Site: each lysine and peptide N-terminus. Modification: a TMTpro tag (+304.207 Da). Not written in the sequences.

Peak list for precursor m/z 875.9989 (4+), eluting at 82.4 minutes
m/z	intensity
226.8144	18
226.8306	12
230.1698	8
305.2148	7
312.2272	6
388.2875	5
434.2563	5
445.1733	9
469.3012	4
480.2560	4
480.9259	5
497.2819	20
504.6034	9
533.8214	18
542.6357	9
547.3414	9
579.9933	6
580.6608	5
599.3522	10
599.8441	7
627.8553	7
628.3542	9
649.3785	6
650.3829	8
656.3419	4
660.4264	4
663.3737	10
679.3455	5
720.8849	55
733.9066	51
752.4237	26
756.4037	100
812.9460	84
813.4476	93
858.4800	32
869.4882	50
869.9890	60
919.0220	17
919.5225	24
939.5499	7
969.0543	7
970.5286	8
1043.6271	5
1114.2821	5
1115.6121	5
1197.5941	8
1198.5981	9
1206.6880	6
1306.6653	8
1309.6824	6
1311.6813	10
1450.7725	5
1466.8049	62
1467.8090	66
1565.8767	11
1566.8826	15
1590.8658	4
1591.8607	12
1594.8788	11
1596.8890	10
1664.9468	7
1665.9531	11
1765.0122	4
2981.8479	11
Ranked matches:
1. KAEEMGADAILVVVPYYNKPPQR | 0.99
Molecular formula: C141[13C]21H261N33[15N]6O43S
Theoretical neutral mass: 3499.9683 Da
Bonds covered: 14 of 22
Organism: Bdellovibrio bacteriovorus
Matched peaks:
305.21 intact tag
312.23 int. LVV
469.30 b3(2+)
480.26 y4-17
497.28 y4
533.82 b4(2+)
627.86 b6(2+)
628.35 b6(2+) 13C
663.37 b7(2+)
720.88 b8(2+)
733.91 y9(2+)
756.40 b9(2+)
812.95 b10(2+)
813.45 b10(2+) 13C
869.49 b11(2+)
869.99 b11(2+) 13C
919.02 b12(2+)
919.52 b12(2+) 13C
970.53 int. PYYNK
1043.63 y6
1206.69 y7
1466.80 y9
1467.81 y9 13C
1565.88 y10
1566.88 y10 13C
1664.95 y11
1665.95 y11 13C

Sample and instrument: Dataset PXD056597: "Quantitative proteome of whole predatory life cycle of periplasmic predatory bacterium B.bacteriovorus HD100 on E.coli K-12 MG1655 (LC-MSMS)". Sampled organism(s): Bdellovibrio bacteriovorus HD100. Experimental condition: strain: HD100 and K-12 MG1655; material: cell pellet; genotype: wild type; medium: Ca/HEPES buffer. Digestion of the proteins employed trypsin. Spectra from Orbitrap Fusion Lumos.